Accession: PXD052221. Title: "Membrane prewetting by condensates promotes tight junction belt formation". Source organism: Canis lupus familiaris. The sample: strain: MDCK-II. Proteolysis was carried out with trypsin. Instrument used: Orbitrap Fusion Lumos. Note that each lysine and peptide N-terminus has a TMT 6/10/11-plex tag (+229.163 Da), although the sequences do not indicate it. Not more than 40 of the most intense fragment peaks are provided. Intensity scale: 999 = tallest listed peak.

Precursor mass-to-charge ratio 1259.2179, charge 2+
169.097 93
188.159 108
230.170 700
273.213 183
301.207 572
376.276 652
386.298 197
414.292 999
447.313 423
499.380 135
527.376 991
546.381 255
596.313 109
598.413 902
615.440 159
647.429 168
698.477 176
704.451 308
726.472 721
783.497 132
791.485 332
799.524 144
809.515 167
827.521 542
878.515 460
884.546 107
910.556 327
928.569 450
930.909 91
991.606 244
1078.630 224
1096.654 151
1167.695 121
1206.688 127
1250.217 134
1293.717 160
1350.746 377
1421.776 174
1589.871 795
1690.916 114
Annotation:
- 169.10: internal PA
- 230.17: intact tag
- 273.21: a1
- 301.21: b1
- 376.28: y1
- 386.30: a2
- 414.29: b2
- 447.31: y2
- 499.38: a3
- 527.38: b3
- 546.38: y3
- 598.41: b4
- 647.43: y4
- 698.48: a5
- 704.45: y5
- 726.47: b5
- 791.49: y6
- 799.52: a6
- 809.52: b6-18
- 827.52: b6
- 878.52: y7
- 910.56: b7-18
- 928.57: b7
- 991.61: y8
- 1078.63: y9
- 1096.65: b9
- 1167.70: b10
- 1206.69: y10
- 1250.22: p-18(2+)
- 1293.72: y11
- 1350.75: y12
- 1421.78: y13
- 1589.87: y15
- 1690.92: y16
Proposed peptides:
- ALLAQTTPAAGSQSLSSGTVAK, near certain, 99%
Formula: C103[13C]8H191N27[15N]2O36
Share of listed intensity explained: 95%